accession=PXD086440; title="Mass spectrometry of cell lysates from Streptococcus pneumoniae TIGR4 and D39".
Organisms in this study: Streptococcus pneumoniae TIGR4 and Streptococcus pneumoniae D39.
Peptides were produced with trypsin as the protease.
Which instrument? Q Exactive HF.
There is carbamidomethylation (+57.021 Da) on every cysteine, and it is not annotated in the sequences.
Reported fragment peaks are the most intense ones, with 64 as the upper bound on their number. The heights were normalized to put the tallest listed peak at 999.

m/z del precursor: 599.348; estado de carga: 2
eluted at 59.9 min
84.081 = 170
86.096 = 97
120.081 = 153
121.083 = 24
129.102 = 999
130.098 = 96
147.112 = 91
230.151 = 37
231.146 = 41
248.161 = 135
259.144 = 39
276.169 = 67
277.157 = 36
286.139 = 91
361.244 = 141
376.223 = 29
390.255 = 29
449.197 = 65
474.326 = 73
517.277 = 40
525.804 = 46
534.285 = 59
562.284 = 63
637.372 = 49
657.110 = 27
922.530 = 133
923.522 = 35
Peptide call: FKGEVYILTK
ID confidence: very strong
Calculated monoisotopic mass: 1196.6805 Da
Share of listed intensity explained: 81%
Bonds covered: 6 of 9
Protein: Elongation factor Tu (tuf, Q04N79)
Protein positions: 309-318
Organism: Streptococcus pneumoniae
Neutral mass: 1196.681 Da
Residues the ladder does not order: G3-Y6
Annotated peaks: 84.081 (immonium K-NH3); 86.096 (immonium L/I); 120.081 (immonium F); 121.083 (immonium F 13C); 129.102 (y1-H2O+); 147.112 (y1+); 230.151 (y2-H2O+); 248.161 (y2+); 259.144 (b2-NH3+); 276.169 (b2+); 286.139 (internal GEV); 361.244 (y3+); 376.223 (internal VYI); 474.326 (y4+); 525.804 (y9++); 922.530 (y8+)